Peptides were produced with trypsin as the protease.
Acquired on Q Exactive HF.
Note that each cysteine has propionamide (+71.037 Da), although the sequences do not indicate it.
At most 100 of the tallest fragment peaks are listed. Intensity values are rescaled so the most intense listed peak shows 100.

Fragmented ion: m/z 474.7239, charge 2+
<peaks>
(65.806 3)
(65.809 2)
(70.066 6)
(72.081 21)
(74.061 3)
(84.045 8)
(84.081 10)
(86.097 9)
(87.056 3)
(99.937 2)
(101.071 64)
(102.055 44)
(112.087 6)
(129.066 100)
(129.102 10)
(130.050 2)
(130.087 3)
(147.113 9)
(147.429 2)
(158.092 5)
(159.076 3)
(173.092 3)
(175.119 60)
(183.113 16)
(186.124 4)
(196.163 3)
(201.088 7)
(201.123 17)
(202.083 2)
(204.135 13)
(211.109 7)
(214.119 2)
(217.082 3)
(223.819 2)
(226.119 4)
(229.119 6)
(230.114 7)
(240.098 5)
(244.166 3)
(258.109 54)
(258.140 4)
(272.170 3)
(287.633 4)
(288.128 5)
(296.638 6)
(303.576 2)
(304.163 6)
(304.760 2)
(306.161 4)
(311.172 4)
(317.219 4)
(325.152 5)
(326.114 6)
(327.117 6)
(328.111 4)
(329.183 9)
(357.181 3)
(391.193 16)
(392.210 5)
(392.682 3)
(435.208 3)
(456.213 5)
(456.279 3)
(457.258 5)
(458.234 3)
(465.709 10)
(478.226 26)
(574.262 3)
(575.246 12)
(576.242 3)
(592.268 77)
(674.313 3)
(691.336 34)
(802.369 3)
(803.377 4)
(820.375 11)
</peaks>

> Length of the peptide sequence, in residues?
Length: 9 residues.

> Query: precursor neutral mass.
The calculation (m/z − 1.00728) × 2 returns 947.433 Da.

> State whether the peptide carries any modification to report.
No modification to report.

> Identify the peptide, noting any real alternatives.
GAEVNSSER
How sure: secure

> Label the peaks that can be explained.
imm V at 72.081 | imm E-H2O at 84.045 | imm N at 87.056 | a2 at 101.071 | imm E at 102.055 | imm R-NH3 at 112.087 | b2 at 129.066 | y1-NH3 at 158.092 | int(AE-CO) at 173.092 | y1 at 175.119 | int(VN-CO) at 186.124 | int(AE) at 201.088 | int(EV-CO) at 201.123 | int(NS) at 202.083 | int(EV-H2O) at 211.109 | int(VN) at 214.119 | int(SE) at 217.082 | int(EV) at 229.119 | a3 at 230.114 | b3-H2O at 240.098 | b3 at 258.109 | y5-H2O++ at 287.633 | y5-NH3++ at 288.128 | y5++ at 296.638 | y2 at 304.163 | a4 at 329.183 | b4 at 357.181 | y3 at 391.193 | y4 at 478.226 | y5-H2O at 574.262 | y5-NH3 at 575.246 | y5 at 592.268 | y6-NH3 at 674.313 | y6 at 691.336 | y7-H2O at 802.369 | y7 at 820.375

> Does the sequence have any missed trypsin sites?
Zero missed sites.